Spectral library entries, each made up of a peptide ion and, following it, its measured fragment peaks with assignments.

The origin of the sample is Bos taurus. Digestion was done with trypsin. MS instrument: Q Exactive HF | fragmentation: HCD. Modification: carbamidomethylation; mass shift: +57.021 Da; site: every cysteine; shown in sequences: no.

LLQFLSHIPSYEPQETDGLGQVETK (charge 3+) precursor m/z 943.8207
110.072: 86 = immonium H
115.087: 115
129.103: 79 = y1-H2O
136.076: 192 = immonium Y
147.113: 116 = y1
198.124: 144 = internal-PQ-CO
199.181: 300 = a2
226.119: 561 = internal-PQ
227.176: 150 = b2
244.166: 150
248.162: 269 = y2
249.099: 87
258.110: 68 = internal-QE
267.109: 112
337.150: 72 = internal-EPQ-H2O
338.183: 130 = internal-LSH
355.160: 293 = internal-EPQ
355.232: 157 = b3
359.195: 138 = y3-H2O
377.204: 174 = y3
414.177: 91
456.209: 70 = internal-PQET
476.271: 209 = y4
477.198: 170 = internal-PSYE
502.302: 76 = b4
571.230: 134
598.336: 128
643.814: 74 = y12-H2O²⁺
644.319: 82 = y6-NH3
661.350: 489 = y6
692.337: 114 = y13-H2O²⁺
692.834: 212 = y13-NH3²⁺
701.346: 589 = y13²⁺
709.367: 73
726.392: 175
727.385: 70
774.436: 94 = y7
811.485: 142 = a7
821.468: 230 = b7-H2O
831.461: 477 = y8
839.479: 458 = b7
924.568: 132 = a8
926.414: 74
927.454: 83
946.482: 332 = y9
952.561: 999 = b8
1015.541: 72
1016.546: 82
1047.532: 534 = y10
1074.527: 75
1118.642: 69 = b10-H2O
1136.647: 107 = b10
1158.587: 190
1164.555: 75
1176.574: 479 = y11
1202.578: 83
1256.623: 71
1287.610: 131 = y12-NH3
1299.696: 111
1304.630: 97 = y12
1383.679: 89 = y13-H2O
1401.688: 551 = y13
1428.753: 611 = b12
1877.879: 92 = y17
Reliability: 0.99

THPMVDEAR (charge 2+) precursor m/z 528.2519
110.072: 288 = immonium H
127.086: 64
129.102: 245
136.075: 91
147.113: 82
155.081: 65
158.093: 70 = y1-NH3
166.062: 97
167.094: 141
169.097: 76
171.076: 116
175.119: 481 = y1
187.145: 161
189.088: 90
195.089: 219
199.108: 122
211.120: 115 = a2
215.141: 73
222.088: 137
226.121: 151
227.103: 128
227.484: 70
239.114: 442 = b2
244.096: 121
246.158: 69 = y2
317.180: 76
335.150: 137
355.162: 99
364.717: 65
375.198: 70 = y3
400.235: 98
401.216: 218
443.718: 256
464.224: 103
464.731: 287
468.725: 63 = y8-H2O²⁺
482.240: 106
492.220: 113
493.240: 115
501.279: 64
519.245: 105 = precursor-H2O²⁺
519.745: 124 = precursor-NH3²⁺
558.305: 106
564.278: 240
589.293: 66 = y5
611.281: 118
625.341: 389
629.338: 61
686.353: 109
701.335: 220
720.337: 85 = y6
722.317: 152
726.392: 69
728.436: 141
740.323: 121
789.369: 129
811.356: 171
817.387: 999 = y7
829.402: 81
831.399: 307
841.419: 258
886.425: 67
928.454: 70
942.461: 93
Reliability: 0.99